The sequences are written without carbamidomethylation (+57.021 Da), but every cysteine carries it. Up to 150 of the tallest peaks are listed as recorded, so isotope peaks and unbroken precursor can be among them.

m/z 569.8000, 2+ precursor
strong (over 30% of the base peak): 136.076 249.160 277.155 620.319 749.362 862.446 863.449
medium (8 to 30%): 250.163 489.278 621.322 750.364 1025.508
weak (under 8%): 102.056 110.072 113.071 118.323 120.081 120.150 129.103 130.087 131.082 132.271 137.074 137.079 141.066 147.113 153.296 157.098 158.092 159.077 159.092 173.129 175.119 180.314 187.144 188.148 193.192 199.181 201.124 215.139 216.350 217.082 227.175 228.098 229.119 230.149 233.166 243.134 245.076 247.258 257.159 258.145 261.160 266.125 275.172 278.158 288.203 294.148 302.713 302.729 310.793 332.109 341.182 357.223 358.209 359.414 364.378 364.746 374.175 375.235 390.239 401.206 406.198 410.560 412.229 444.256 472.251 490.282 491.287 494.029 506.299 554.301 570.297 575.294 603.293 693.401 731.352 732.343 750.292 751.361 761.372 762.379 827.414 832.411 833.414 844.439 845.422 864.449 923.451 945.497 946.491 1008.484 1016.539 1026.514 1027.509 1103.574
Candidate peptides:
1) LYLQ[Deamidated]MNSLR | 99%
Calculated monoisotopic mass: 1137.5852 Da | Intensity explained: 89% | Backbone bonds with an ion: 8 of 8 | Neutral mass: 1137.585 Da
Marked peaks:
mz,ion
175.119,y1
288.203,y2
375.235,y3
489.278,y4
620.319,y5
749.362,y6
862.446,y7
1025.508,y8
277.155,b2
390.239,b3
158.092,y1-NH3
357.223,y3-H2O
358.209,y3-NH3
472.251,y4-NH3
603.293,y5-NH3
731.352,y6-H2O
844.439,y7-H2O
845.422,y7-NH3
1008.484,y8-NH3
249.160,a2
173.129,SL-CO internal
201.124,SL internal
215.139,LQ[Deamidated]-CO internal
243.134,LQ[Deamidated] internal
374.175,LQ[Deamidated]M internal
406.198,YLQ[Deamidated] internal
136.076,imm Y
137.079,imm Y 13C
250.163,a2 13C
278.158,b2 13C
490.282,y4 13C
491.287,y4 13C2
621.322,y5 13C
750.364,y6 13C
751.361,y6 13C2
863.449,y7 13C
864.449,y7 13C2
1026.514,y8 13C
1027.509,y8 13C2

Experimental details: Sample species: Homo sapiens. Conditions of this sample: material: saliva; clinical group: healthy; fraction: 4. Fragmentation method: HCD.